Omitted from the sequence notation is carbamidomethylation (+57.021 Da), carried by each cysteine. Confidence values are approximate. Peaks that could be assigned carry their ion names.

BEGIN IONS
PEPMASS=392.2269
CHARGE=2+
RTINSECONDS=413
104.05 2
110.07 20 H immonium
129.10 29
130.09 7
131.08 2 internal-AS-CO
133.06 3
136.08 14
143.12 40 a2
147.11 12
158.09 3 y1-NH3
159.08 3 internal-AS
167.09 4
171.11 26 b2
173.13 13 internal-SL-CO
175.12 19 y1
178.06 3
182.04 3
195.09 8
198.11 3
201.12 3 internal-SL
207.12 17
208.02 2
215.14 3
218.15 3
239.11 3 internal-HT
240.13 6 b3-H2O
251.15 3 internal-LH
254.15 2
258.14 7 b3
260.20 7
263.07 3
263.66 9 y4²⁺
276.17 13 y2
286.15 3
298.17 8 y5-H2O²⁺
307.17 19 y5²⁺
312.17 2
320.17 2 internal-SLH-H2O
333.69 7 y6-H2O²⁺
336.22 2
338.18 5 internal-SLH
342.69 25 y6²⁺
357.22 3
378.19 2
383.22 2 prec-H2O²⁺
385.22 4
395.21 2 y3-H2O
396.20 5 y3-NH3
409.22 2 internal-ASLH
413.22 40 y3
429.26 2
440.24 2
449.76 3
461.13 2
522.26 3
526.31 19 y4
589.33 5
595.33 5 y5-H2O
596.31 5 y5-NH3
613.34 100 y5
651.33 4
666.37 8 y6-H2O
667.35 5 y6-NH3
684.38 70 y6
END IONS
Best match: VASLHTR
Confidence: 99%
Could also be: none
Mods: none
Elemental formula: C33H58N12O10
Calculated monoisotopic mass: 782.4399 Da
Mass error: -0.8 ppm
Explained intensity: 75%
Backbone bonds with an ion: 6 of 6
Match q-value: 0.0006
Protein: Rabenosyn-5 (RBSN, Q9H1K0)
Position in protein: 539-545
Species: Homo sapiens
Precursor neutral mass: 782.439 Da
Stretches of unproven order: none

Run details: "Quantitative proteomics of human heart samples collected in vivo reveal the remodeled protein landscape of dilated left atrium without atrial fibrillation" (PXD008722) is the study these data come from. The sample under study is from Homo sapiens. Conditions of this sample: material: right atrium biopsy; clinical group: mitral valve regurgitation; fraction: 12. Protease: trypsin. The instrument was Q Exactive, and the fragmentation method was HCD.